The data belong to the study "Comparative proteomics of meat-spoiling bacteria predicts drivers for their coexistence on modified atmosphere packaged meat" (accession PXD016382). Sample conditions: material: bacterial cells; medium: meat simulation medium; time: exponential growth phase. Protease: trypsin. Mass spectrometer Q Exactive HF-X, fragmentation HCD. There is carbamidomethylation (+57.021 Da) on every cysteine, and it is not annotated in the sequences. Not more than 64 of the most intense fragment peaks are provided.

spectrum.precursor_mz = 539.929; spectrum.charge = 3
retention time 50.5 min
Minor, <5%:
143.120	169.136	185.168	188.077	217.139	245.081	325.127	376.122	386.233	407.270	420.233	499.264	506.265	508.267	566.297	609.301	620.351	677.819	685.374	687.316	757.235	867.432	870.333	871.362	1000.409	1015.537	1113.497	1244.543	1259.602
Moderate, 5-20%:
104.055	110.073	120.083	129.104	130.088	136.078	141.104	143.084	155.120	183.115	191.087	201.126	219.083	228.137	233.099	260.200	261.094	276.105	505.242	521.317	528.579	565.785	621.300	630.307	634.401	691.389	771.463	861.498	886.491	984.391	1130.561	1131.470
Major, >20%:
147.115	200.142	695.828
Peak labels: 147.115 = y1 +K | 260.200 = y2 +L | 407.270 = y3 +F | 521.317 = y4 +N | 634.401 = y5 +L | 771.463 = y6 +H | 386.233 = y6^2 | 886.491 = y7 +D | 1015.537 = y8 +E | 508.267 = y8^2 | 1130.561 = y9 +D | 565.785 = y9^2 | 1259.602 = y10 +E | 630.307 = y10^2 | 695.828 = y11^2 +M | 228.137 = b2 +NI | 984.391 = b8 | 129.104 = y1-H2O | 130.088 = y1-NH3 | 499.264 = y8-H2O^2 | 621.300 = y10-H2O^2 | 687.316 = y11-NH3^2 | 200.142 = a2 | 233.099 = internal ME-CO | 245.081 = internal ED | 261.094 = internal ME | 376.122 = internal MED | 104.055 = imm(M) | 110.073 = imm(H) | 120.083 = imm(F)
Leading candidate: NIMEDEDHLNFLK, 0.99
PTMs: none | Molecular formula: C70H108N18O24S | Calculated monoisotopic mass: 1616.7505 Da | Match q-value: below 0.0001 | Source protein: NrdH-redoxin (CKN69_03925, A0A2R7ZU28) | Protein positions: 33-45 | Organism: Carnobacterium divergens | Observed mass: 1616.765 Da | Order not shown by the fragments: N1-I2